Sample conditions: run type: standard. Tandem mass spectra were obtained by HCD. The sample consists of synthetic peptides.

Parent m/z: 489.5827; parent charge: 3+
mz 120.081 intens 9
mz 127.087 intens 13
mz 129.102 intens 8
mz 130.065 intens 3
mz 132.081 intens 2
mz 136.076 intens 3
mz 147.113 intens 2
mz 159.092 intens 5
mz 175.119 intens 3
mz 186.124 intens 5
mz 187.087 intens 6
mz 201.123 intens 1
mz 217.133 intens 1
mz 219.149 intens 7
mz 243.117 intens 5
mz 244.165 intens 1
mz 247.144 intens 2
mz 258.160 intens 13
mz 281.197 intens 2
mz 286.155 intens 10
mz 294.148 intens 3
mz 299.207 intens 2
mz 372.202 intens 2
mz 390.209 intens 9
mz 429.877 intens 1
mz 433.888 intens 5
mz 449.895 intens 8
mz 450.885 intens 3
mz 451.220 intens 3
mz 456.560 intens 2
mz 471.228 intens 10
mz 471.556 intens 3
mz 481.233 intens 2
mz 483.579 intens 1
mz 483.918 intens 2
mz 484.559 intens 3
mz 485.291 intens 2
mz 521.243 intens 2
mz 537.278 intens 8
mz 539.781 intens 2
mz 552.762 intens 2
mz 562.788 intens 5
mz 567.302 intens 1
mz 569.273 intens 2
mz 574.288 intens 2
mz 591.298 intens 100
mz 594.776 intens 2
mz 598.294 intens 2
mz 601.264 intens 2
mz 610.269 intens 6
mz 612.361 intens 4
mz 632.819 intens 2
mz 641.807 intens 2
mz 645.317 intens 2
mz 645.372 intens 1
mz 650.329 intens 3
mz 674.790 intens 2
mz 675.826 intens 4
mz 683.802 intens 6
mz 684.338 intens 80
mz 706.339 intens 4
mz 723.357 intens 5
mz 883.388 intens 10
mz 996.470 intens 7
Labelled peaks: {"immonium F": 120.081, "immonium W": 159.092, "y1": 175.119, "internal GK": 186.124, "a2": 258.160, "b2": 286.155, "internal GKI": 299.207, "y3-H2O": 372.202, "y3": 390.209, "y10^3": 456.560, "p-H2O^3": 483.579, "p-H2O^3 iso1": 483.918, "internal WGKI": 485.291, "y4": 537.278, "y8^2": 562.788, "y9^2": 591.298, "y10-NH3^2": 675.826, "y10^2": 684.338, "y5": 723.357, "y6": 883.388, "y7": 996.470}
Best candidate: VWGKIC(+57.02)WFSQR
Certainty: 0.99
Modified residues: carbamidomethylation on C6
Elemental formula: C69H99N19O15S
Calculated mass: 1465.7289 Da
Precursor error: -1.8 ppm
Backbone bonds with an ion: 9 of 10
Order taken from the database: S9-Q10